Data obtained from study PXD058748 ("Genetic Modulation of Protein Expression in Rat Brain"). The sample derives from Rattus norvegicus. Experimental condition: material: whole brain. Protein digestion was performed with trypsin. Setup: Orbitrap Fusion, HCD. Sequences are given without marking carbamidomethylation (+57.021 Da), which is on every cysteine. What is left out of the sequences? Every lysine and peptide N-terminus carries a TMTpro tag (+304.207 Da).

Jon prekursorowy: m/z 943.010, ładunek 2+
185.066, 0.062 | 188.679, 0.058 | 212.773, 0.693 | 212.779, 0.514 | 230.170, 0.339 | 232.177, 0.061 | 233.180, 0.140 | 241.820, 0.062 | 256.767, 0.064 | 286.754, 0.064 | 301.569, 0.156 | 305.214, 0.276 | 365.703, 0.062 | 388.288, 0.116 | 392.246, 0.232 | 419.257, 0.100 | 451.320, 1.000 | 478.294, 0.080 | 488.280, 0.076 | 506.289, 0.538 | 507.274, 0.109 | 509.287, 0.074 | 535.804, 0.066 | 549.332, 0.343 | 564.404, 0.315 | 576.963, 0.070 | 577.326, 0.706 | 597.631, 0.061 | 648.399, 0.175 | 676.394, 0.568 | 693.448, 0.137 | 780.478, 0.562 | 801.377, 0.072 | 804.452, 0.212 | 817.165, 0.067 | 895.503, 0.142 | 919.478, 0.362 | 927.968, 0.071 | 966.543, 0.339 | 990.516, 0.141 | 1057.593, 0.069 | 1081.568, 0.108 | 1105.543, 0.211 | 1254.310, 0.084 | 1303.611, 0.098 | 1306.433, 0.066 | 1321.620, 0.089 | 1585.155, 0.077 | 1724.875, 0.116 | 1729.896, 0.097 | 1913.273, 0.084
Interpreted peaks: 451.320 -> y1 +K, 564.404 -> y2 +L, 693.448 -> y3 +E, 780.478 -> y4 +S, 895.503 -> y5 +D, 966.543 -> y6 +A, 1081.568 -> y7 +D, 392.246 -> b1 +S, 506.289 -> b2 +N, 577.326 -> b3 +A, 676.394 -> b4 +V, 804.452 -> b5 +Q, 919.478 -> b6 +D, 990.516 -> b7 +A, 1105.543 -> b8 +D, 1321.620 -> b10 +SE, 488.280 -> b2-H2O, 1303.611 -> b10-H2O, 478.294 -> a2, 549.332 -> a3, 648.399 -> a4, 305.214 -> tag ion
Hits:
1. SNAVQDADSELK: high
PTMs: only the fixed ones
Theoretical neutral mass: 1884.0086 Da
Share of listed intensity explained: 65%
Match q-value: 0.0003
Source protein: Zinc finger MYM-type containing 4 (Zmym4, A0A8I5YBQ0)
Residues: 1123-1134
Protein's organism: Rattus norvegicus
Neutral mass: 1884.005 Da